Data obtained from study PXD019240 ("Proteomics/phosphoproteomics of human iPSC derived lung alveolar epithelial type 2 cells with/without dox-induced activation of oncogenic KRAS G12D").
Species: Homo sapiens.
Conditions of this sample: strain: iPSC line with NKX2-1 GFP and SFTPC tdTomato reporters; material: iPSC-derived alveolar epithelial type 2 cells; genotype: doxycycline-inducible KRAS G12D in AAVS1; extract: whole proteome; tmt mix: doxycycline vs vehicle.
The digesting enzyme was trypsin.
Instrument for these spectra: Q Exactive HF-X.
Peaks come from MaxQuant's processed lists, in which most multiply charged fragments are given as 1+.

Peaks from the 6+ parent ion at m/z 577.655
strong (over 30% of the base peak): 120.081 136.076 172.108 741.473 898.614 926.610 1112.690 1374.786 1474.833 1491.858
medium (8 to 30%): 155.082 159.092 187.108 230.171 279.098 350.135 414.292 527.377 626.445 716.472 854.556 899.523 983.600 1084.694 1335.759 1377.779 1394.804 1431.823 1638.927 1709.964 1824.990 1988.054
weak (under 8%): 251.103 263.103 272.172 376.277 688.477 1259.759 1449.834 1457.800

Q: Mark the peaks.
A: 272.172 [y2], 899.523 [y7], 1394.804 [y11], 1491.858 [y12], 1638.927 [y13], 1709.964 [y14], 1824.990 [y15], 1988.054 [y16], 716.472 [b2], 926.610 [b4], 1112.690 [b5], 1259.759 [b6], 1374.786 [b7], 1377.779 [y11-NH3], 1474.833 [y12-NH3], 688.477 [a2], 898.614 [a4], 1084.694 [a5], 251.103 [int. YD-CO], 263.103 [int. FD], 279.098 [int. YD], 350.135 [int. YDA], 120.081 [F immonium], 136.076 [Y immonium], 159.092 [W immonium], 230.171 [tag ion]

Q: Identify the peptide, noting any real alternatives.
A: [+229.1629]-EK[+229.1629]PLWFDVYDAFPPLREPVFQRPR 99%

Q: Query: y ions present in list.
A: y2, y7, y11, y12, y13, y14, y15 and y16.